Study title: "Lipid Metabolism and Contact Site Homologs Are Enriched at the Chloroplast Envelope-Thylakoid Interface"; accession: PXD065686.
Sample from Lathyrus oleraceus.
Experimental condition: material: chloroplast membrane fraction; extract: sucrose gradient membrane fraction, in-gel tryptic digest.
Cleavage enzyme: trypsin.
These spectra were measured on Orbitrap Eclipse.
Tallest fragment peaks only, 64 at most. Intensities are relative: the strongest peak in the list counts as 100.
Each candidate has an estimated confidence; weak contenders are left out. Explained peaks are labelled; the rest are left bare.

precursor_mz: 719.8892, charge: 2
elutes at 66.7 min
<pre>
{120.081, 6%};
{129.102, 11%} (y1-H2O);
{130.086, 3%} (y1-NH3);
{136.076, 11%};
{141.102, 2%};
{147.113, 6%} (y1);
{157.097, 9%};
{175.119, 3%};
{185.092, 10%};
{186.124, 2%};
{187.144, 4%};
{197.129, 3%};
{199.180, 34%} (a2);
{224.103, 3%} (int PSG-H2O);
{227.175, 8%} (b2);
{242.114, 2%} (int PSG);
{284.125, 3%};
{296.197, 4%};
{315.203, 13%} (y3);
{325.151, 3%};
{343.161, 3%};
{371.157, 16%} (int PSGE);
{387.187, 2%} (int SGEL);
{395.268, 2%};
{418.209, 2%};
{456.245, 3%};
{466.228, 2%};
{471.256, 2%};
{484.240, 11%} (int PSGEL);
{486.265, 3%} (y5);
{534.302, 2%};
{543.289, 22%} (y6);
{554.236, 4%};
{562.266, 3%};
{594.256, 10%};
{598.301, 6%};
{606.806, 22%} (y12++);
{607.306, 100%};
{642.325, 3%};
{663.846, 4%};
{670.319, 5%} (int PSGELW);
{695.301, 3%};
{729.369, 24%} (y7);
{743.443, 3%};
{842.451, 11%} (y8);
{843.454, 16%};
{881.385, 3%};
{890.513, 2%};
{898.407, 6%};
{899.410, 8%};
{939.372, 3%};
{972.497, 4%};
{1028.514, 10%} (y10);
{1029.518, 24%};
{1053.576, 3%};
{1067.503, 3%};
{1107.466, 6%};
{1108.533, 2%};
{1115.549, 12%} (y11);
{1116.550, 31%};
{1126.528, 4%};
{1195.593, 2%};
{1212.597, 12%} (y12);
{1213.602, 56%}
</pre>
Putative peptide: IIPSGELWGGNPAK
Estimated probability: 0.99
Mods: none; Error: +1.6 ppm; Intensity explained: 37%; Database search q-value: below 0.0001; Protein match: Gamma carbonic anhydrase-like 2 (KIW84_070965, A0A9D4VIZ5); Position in protein: 188-201; Neutral mass: 1437.764 Da; Residues the ladder does not order: G5-E6, G10-N11, P12-A13